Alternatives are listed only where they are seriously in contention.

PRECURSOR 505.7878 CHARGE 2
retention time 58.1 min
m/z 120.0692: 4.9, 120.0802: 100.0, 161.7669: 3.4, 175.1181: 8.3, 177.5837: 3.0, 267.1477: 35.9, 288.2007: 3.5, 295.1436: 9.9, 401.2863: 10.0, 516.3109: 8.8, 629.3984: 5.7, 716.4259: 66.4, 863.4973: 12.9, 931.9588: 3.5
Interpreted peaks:
y1 175.1181
y2 288.2007
y3 401.2863
y4 516.3109
y5 629.3984
y6 716.4259
y7 863.4973
b2 295.1436
a2 267.1477
imm. F 120.0802
Putative IDs:
#1 FFSLDILR [99%]
Modified residues: none
Monoisotopic mass: 1009.5597 Da
Precursor mass error: +1.4 ppm
Bond coverage: 7 of 7
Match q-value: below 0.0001
Species: Caenorhabditis elegans
Stretches of unproven order: none

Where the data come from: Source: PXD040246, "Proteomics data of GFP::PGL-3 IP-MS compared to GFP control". The specimen is from Caenorhabditis elegans. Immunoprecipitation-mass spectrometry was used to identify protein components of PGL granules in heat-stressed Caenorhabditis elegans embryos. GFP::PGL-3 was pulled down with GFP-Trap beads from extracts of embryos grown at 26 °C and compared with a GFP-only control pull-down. Experimental condition: material: embryos; treatment: heat stress (26 °C); extract: GFP-Trap immunoprecipitation. The sample was digested using trypsin. These are HCD spectra acquired on Orbitrap Exploris 480.